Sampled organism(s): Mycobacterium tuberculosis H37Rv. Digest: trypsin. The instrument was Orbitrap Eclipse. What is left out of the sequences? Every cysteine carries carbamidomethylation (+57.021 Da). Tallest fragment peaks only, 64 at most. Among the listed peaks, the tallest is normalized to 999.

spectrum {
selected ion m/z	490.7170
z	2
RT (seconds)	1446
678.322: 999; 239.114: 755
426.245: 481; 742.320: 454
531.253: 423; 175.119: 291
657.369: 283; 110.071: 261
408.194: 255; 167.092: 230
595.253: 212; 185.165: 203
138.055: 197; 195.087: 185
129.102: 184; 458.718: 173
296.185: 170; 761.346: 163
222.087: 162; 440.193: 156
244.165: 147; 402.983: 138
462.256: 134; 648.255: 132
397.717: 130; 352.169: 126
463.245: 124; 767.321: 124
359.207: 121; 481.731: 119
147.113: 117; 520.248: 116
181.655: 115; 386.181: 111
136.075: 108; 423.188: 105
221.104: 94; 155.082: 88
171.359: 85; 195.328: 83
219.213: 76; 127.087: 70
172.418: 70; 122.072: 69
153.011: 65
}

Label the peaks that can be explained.
175.12 [y1 +R], 595.25 [y5], 742.32 [y6 +F], 440.19 [y7^2 +H], 239.11 [b2 +TH], 386.18 [b3 +F], 359.21 [y3-CH4SO], 531.25 [y5-CH4SO], 678.32 [y6-CH4SO], 408.19 [y7-CH4SO^2], 221.10 [b2-H2O], 458.72 [p-CH4SO^2], 110.07 [imm. H]

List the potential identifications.
THFGDTM[+15.9949]R
Reliability: high
Other contenders: none found

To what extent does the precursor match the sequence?
m/z calculated: 490.7164. Resulting error: +1.3 ppm.

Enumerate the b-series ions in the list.
b2 and b3.

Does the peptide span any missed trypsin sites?
No missed cleavages.